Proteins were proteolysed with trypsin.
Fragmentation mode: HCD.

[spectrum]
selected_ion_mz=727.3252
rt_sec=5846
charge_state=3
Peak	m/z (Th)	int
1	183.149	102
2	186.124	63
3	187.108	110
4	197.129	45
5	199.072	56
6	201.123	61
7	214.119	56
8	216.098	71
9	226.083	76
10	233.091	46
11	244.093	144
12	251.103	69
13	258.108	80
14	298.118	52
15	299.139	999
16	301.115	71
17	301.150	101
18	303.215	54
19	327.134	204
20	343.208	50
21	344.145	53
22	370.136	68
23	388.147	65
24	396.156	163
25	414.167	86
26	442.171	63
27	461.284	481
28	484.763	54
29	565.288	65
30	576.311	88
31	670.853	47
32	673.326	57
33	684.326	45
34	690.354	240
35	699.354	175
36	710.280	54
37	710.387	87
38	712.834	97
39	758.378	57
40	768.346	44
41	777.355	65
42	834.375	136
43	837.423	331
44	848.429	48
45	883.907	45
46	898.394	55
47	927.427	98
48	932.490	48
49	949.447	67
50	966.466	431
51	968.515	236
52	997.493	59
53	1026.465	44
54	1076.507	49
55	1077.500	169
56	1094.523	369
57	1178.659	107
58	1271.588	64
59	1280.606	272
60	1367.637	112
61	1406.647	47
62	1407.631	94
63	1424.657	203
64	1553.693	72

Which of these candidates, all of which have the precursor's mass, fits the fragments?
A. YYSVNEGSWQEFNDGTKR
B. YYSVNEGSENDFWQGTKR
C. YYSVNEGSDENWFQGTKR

Choose A, YYSVNEGSWQEFNDGTKR.

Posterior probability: 99%
Matched peaks: 303.22: y2 +KR; 461.28: y4 +GT; 576.31: y5 +D; 690.35: y6 +N; 837.42: y7 +F; 966.47: y8 +E; 1094.52: y9 +Q; 1280.61: y10 +W; 1367.64: y11 +S; 684.33: y11(2+); 1424.66: y12 +G; 712.83: y12(2+); 1553.69: y13 +E; 777.36: y13(2+); 834.38: y14(2+) +N; 883.91: y15(2+) +V; 927.43: y16(2+) +S; 327.13: b2 +YY; 414.17: b3 +S; 673.33: y6-17; 949.45: y8-17; 1076.51: y9-18; 1077.50: y9-17; 1406.65: y12-18; 1407.63: y12-17; 768.35: y13-18(2+); 396.16: b3-18; 299.14: a2; 186.12: internal VN-28; 187.11: internal SV; 214.12: internal VN; 216.10: internal NE-28; 226.08: internal NE-18; 233.09: internal YS-18; 244.09: internal NE; 251.10: internal YS; 258.11: internal QE; 301.12: internal NEG; 301.15: internal SVN; 388.15: internal NEGS